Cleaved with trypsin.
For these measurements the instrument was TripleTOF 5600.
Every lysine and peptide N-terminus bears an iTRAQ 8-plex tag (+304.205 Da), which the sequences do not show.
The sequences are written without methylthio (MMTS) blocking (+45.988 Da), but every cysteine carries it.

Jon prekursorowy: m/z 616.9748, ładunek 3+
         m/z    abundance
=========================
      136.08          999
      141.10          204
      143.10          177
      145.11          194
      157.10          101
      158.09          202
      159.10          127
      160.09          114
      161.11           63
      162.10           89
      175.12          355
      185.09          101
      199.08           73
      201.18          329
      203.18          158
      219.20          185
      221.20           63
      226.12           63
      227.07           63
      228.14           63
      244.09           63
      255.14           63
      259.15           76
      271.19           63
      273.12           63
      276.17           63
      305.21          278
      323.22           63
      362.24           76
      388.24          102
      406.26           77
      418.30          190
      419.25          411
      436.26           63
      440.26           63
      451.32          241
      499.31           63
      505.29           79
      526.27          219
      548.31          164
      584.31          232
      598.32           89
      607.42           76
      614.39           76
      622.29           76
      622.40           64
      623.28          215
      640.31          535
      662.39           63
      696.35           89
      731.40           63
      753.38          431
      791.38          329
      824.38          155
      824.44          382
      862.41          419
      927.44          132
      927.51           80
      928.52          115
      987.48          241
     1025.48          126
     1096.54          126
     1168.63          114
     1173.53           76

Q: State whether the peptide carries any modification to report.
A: No reportable modification.

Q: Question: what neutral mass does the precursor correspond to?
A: Subtract 1.00728 from the m/z and multiply the result by 3: 1847.903 Da.

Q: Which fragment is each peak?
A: y_1 +R 175.12 | y_2 +T 276.17 | y_4 +SY 526.27 | y_5 +N 640.31 | y_6 +I 753.38 | y_7 +A 824.44 | y_8 +Y 987.48 | y_10 +DA 1173.53 | b_1 +N 419.25 | b_2 +E 548.31 | b_4 +QD 791.38 | b_5 +A 862.41 | b_6 +Y 1025.48 | b_7 +A 1096.54 | y_5-H2O 622.29 | y_5-NH3 623.28 | internal IN 228.14 | internal QD 244.09 | immonium Y 136.08 | tag ion 305.21

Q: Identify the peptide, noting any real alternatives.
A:
* NEQDAYAINSYTR (99%)

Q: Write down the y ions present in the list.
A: y1, y2, y4, y5, y6, y7, y8 and y10.

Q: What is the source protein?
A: Acetyl-CoA acetyltransferase, mitochondrial (ACAT1, P24752), residues 209 to 221.